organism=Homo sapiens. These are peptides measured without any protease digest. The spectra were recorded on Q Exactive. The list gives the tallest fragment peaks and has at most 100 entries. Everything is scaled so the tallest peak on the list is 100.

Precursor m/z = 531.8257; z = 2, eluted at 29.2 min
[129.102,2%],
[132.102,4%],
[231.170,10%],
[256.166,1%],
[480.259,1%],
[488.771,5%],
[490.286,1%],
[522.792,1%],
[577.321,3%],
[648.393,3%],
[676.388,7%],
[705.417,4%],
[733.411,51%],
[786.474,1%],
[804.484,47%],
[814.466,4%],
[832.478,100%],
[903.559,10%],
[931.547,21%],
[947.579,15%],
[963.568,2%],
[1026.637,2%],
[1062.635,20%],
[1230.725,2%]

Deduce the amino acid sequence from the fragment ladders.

The precursor's neutral mass is 1061.637 Da, given m/z 531.8257 and charge 2+.

The y ladder begins at 19.018 (water plus a proton) and is read from the C-terminus:
y1 132.102: +113.084 = L/I
y2 231.170: +99.068 = V
y 963.568: +732.398 = unidentified residues
From: last y ion; to: whole peptide (MH+); difference: 99.08 = V

b ladder as read from the N-terminus, with a proton (1.007) as the base:
b 490.286: +489.279 = unidentified residues
b 577.321: +87.035 = S
b 676.388: +99.067 = V
b 733.411: +57.023 = G
b 832.478: +99.067 = V
b 931.547: +99.069 = V
Last b -> MH+ - H2O (whole peptide): 113.09 = L/I

The complement of y 963.568 lies 390.20 from b 490.286: unidentified residues

What the steps support is V[390.20 Da]SVGVVL; they leave the rest open. L stands for leucine or isoleucine, which have the same mass.

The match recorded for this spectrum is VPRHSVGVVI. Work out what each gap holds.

390.20 Da is PRH, whose residues add up to 390.213.
The peptide's calculated mass is 1061.635 Da.

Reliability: 99%
Ions assigned: 132.102: y1; 231.170: y2; 963.568: y9; 490.286: b4; 577.321: b5; 676.388: b6; 733.411: b7; 832.478: b8; 931.547: b9; 814.466: b8-H2O; 648.393: a6; 705.417: a7; 804.484: a8; 1062.635: prec; 256.166: int(VGV)